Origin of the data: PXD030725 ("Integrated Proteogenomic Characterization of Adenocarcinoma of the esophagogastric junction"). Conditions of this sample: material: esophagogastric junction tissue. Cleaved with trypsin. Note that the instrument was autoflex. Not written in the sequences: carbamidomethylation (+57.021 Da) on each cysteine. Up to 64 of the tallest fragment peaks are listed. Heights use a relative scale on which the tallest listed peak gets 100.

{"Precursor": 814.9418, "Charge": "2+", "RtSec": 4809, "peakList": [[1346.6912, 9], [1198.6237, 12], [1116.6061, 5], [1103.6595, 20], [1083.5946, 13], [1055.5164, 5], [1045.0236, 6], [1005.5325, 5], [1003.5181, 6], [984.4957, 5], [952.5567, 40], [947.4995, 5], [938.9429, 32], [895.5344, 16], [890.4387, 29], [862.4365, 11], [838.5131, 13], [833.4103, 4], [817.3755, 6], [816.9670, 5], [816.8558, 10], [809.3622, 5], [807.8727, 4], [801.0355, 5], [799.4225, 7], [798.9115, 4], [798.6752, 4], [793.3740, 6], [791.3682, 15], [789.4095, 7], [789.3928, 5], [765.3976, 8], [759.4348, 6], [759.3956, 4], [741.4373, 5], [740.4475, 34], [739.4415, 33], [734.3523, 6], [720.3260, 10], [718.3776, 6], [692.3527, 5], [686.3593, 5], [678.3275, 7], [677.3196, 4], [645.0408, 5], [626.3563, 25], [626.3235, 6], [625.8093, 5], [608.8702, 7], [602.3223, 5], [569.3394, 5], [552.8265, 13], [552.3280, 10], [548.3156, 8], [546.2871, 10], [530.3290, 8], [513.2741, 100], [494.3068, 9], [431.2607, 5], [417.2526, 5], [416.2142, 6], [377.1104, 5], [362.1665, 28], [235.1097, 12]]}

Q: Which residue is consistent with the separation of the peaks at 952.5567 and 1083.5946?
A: The gap is 131.0379, which matches methionine (M), residue mass 131.0405.

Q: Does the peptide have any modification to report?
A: No, none to report.

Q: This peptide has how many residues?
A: Peptide length = 16 residues.

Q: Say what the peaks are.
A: b4 431.2607, y5 513.2741, b5 546.2871, y6 626.3563, b6 677.3196, b7 734.3523, y7 739.4415, b8 791.3682, y8 838.5131, b9 890.4387, y9 895.5344, y10 952.5567, b10 1003.5181, y11 1083.5946, b11 1116.6061, y12 1198.6237

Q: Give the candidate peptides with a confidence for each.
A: AVIFDMGGVLIPSPGR 0.99